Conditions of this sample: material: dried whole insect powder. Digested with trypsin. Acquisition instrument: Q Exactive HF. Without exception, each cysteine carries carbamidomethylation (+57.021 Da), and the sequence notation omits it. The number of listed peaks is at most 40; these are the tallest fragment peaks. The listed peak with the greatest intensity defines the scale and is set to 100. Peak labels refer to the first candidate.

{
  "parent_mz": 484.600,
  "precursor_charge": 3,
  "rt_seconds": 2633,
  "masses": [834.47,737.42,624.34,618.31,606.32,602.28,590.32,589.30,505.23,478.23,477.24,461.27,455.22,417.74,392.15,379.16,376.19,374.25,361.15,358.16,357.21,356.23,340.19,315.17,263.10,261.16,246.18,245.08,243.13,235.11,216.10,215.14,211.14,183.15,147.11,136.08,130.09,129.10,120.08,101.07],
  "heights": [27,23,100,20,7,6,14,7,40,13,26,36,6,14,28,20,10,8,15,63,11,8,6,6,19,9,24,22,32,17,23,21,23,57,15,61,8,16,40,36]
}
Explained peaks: 101.07 -> imm. Q | 120.08 -> imm. F | 129.10 -> y1-18 | 130.09 -> y1-17 | 136.08 -> imm. Y | 147.11 -> y1 | 183.15 -> int(LP-28) | 211.14 -> int(LP) | 215.14 -> a2 | 216.10 -> int(SQ) | 235.11 -> int(DF-28) | 243.13 -> b2 | 245.08 -> int(ED) | 246.18 -> y2 | 261.16 -> int(FL) | 263.10 -> int(DF) | 315.17 -> int(SQV) | 356.23 -> y3-18 | 357.21 -> y3-17 | 358.16 -> b3 | 361.15 -> int(YSQ-18) | 376.19 -> int(DFL) | 379.16 -> int(YSQ) | 392.15 -> int(EDF) | 417.74 -> y7^2+ | 461.27 -> y4 | 477.24 -> a4 | 478.23 -> int(YSQV) | 505.23 -> b4 | 589.30 -> int(PIYSQ) | 590.32 -> a5 | 606.32 -> y5-18 | 618.31 -> b5 | 624.34 -> y5 | 737.42 -> y6 | 834.47 -> y7
Likeliest peptide: IEDFLPIYSQVK (confidence 99%)
Modified residues: none
Formula: C69H106N14O20
Intensity explained: 97%
Source protein: Myosin light chain alkali (A0A9E7YV02)
Residues the ladder does not order: I1-E2, S9-Q10